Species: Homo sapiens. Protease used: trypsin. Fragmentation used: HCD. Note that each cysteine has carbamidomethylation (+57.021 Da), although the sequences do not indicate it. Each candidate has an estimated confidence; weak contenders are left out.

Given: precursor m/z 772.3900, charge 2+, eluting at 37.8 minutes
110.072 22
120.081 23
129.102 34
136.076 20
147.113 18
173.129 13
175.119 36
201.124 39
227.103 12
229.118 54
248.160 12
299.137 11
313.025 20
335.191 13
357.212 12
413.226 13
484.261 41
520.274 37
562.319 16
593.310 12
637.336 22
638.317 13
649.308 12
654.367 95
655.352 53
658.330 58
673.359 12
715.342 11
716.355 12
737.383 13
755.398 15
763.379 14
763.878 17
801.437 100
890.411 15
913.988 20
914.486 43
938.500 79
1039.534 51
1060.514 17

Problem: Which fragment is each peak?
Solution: 110.072 = imm. H, 120.081 = imm. F, 175.119 = y1, 201.124 = a2, 229.118 = b2, 413.226 = y3, 484.261 = y4, 520.274 = y9^2+, 637.336 = y6-NH3, 654.367 = y6, 658.330 = y11^2+, 763.379 = prec-H2O^2+, 763.878 = prec-NH3^2+, 801.437 = y7, 890.411 = b7, 938.500 = y8, 1039.534 = y9, 1060.514 = b9

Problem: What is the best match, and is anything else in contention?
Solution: VEFETHFGIAHTR
How sure: secure, 99%

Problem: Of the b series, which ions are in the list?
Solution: b2, b7 and b9.

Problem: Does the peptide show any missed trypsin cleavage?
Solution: Missed cleavages: none.

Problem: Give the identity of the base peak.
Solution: That peak, m/z 801.437, is y7: the last 7 residues (FGIAHTR), charge 1+.